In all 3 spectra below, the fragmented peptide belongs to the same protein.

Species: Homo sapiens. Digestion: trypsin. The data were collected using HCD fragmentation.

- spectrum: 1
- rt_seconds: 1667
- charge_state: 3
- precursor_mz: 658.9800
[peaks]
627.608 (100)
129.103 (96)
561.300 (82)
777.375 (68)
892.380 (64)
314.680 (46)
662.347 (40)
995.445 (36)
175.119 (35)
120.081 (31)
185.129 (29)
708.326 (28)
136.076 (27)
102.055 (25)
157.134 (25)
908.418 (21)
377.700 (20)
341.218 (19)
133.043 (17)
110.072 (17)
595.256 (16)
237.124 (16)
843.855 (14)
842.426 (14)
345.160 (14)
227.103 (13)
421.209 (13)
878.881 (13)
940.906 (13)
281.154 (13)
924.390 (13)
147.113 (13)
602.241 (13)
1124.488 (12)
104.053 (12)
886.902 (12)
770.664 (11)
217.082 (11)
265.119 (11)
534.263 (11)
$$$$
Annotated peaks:
175.12 → y1
561.30 → y5
281.15 → y5^2
662.35 → y6
777.38 → y7
908.42 → y8
995.45 → y9
1124.49 → y10
708.33 → y13^2
185.13 → b2
345.16 → b3
377.70 → b7^2
534.26 → b10^2
886.90 → y16-18^2
157.13 → a2
217.08 → internal ES
227.10 → internal PE
421.21 → internal PPPE
102.06 → Imm-E
104.05 → Imm-M
133.04 → Imm-C(cam)
Proposed peptide: IAC(+57.02)KSPPPESMDTPTSTR
P(correct): 99%

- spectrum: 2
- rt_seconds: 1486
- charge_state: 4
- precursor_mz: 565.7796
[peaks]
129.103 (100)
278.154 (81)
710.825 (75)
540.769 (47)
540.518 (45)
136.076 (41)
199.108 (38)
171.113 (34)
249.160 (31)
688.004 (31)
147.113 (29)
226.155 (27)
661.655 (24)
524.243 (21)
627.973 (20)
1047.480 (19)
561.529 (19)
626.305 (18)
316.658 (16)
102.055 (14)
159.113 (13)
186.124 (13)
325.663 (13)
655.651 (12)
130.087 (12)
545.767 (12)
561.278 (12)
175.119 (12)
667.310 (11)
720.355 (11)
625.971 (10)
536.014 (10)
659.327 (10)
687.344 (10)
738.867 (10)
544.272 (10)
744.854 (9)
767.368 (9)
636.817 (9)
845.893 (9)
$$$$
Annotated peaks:
147.11 → y1
278.15 → y2
325.66 → y5^2
1047.48 → y10
524.24 → y10^2
636.82 → y12^2
687.34 → y13^2
744.85 → y14^2
845.89 → y16^2
625.97 → y18^3
688.00 → y20^3
720.36 → y21^3
540.52 → y21^4
199.11 → b2
661.66 → b20^3
129.10 → y1-18
130.09 → y1-17
316.66 → y5-18^2
171.11 → a2
561.28 → precursor-18^4
561.53 → precursor-17^4
186.12 → internal GK
226.16 → internal PK
102.06 → Imm-E
540.77 → y21^4 13C
626.31 → y18^3 13C
Proposed peptide: TPSVGKAMDTPKPAGGDEKDMK
P(correct): 99%

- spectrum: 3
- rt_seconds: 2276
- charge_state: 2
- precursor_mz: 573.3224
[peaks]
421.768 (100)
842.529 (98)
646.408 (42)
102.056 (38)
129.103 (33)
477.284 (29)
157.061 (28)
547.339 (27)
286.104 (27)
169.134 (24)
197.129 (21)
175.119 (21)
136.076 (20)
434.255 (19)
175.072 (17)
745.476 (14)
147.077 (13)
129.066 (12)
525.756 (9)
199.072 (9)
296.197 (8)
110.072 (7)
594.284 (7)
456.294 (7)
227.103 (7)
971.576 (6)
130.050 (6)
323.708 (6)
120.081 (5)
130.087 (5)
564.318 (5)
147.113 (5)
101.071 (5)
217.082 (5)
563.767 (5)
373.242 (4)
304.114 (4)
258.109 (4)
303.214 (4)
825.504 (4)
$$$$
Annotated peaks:
175.12 → y1
303.21 → y2
434.26 → y3
547.34 → y4
646.41 → y5
323.71 → y5^2
745.48 → y6
373.24 → y6^2
842.53 → y7
421.77 → y7^2
971.58 → y8
175.07 → b2
304.11 → b3
825.50 → y7-17
477.28 → y8-18^2
157.06 → b2-18
286.10 → b3-18
147.08 → a2
564.32 → precursor-18^2
169.13 → internal PV-28
197.13 → internal PV
199.07 → internal SE-18
217.08 → internal SE
227.10 → internal EP
296.20 → internal PVV
102.06 → Imm-E
Proposed peptide: SSEPVVIMKR
P(correct): 99%

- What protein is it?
  Proliferation marker protein Ki-67 (MKI67, P46013).